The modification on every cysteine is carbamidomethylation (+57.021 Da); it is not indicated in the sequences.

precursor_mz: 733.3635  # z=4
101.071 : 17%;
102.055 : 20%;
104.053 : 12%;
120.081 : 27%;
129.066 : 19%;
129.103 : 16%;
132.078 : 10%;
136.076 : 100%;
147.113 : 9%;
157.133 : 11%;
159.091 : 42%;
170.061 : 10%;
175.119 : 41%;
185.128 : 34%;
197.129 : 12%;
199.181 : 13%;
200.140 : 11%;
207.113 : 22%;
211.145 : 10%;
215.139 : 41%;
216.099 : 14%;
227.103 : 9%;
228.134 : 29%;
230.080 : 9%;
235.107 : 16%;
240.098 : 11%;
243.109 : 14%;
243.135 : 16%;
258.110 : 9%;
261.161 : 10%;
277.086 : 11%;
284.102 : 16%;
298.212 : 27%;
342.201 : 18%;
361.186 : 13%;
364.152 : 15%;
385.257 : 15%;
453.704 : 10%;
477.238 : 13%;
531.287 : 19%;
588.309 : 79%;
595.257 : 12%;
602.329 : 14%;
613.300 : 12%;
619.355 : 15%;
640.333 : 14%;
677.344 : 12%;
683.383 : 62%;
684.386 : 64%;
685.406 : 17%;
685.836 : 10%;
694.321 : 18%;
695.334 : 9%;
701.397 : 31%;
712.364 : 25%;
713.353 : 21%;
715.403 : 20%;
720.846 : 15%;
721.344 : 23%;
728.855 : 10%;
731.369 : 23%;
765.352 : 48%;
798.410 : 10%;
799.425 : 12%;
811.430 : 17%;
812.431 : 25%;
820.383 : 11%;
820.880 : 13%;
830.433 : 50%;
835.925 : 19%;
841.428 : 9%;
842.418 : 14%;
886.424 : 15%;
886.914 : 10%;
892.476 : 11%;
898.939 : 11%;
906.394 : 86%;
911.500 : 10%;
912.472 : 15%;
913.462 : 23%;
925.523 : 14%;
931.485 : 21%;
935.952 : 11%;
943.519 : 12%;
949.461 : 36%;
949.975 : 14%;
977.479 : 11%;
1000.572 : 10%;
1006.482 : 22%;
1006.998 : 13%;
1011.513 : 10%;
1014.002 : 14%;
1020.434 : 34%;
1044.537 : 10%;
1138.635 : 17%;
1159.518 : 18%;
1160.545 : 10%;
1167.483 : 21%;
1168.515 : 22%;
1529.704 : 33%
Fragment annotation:
mz,ion
147.113,y1
640.333,y5
1011.513,y8
1529.704,y12
765.352,y12++
886.424,y14++
935.952,y15++
1014.002,y17++
235.107,b2
364.152,b3
477.238,b4
129.103,y1-H2O
820.383,y13-H2O++
820.880,y13-NH3++
207.113,a2
728.855,parent-H2O++++
101.071,immonium Q
102.055,immonium E
136.076,immonium Y
Best hit: YAELLVSQGVVNQPEYEEEISKYDK
Certainty: very likely
Molecular formula: C131H200N30O46
Monoisotopic mass: 2929.4233 Da
Error: +0.5 ppm
Explained intensity: 20%
Bond coverage: 10 of 24
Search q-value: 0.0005
Source protein: 2-oxoglutarate dehydrogenase complex component E1 (Ogdh, Q60597)
Species: Mus musculus
Precursor neutral mass: 2929.425 Da

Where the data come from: The sample was prepared from Mus musculus. Label-free quantitative proteomics of integral membrane fractions from brain and other organs of adult wild-type mice, used to compare the abundance of calcium transport systems (PMCA, NCX, SERCA) across tissues. There is one run per tissue. Conditions of this sample: genotype: wild type; material: forebrain; extract: integral membrane fraction (carbonate-extracted); time: adult. The peptides come from proteins digested with trypsin.